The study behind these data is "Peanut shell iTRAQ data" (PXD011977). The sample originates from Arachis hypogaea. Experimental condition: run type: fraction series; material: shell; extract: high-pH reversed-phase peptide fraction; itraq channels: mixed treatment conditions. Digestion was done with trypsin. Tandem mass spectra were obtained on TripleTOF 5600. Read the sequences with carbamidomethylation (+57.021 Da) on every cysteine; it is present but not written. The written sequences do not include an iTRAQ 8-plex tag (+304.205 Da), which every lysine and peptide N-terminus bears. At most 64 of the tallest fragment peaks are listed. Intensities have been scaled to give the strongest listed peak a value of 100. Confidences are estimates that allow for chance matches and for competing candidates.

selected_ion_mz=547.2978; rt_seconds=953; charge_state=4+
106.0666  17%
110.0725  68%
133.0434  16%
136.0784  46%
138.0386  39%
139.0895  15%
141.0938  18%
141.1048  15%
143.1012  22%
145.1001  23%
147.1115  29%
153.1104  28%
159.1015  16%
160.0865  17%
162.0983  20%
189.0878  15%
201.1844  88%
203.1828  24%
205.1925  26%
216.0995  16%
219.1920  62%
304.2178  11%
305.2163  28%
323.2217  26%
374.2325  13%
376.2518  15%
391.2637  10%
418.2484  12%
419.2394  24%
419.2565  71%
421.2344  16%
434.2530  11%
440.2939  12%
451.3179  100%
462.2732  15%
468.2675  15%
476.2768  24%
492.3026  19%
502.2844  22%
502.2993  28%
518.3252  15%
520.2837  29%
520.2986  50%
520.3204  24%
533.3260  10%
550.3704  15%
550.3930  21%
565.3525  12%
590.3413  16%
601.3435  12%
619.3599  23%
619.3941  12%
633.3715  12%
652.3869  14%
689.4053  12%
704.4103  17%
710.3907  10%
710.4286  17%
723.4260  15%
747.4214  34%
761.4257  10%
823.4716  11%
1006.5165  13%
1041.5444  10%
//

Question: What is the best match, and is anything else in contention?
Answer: NTVQLGCSQAICVK
Chance of being right: 0.99

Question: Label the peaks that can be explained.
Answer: 133.0434: imm. C(cam) | 391.2637: a1 | 419.2565: b1 | 451.3179: y1 | 492.3026: a2 | 502.2993: b2-H2O | 520.2986: b2 | 550.3930: y2 | 619.3599: b3 | 710.4286: y3 | 747.4214: b4

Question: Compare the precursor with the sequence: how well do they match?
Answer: Using the theoretical m/z of 547.3025, one obtains an error of -8.6 ppm.

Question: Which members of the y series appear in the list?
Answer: y1, y2 and y3.

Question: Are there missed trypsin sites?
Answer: Zero.

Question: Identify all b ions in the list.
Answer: b1, b2, b3 and b4.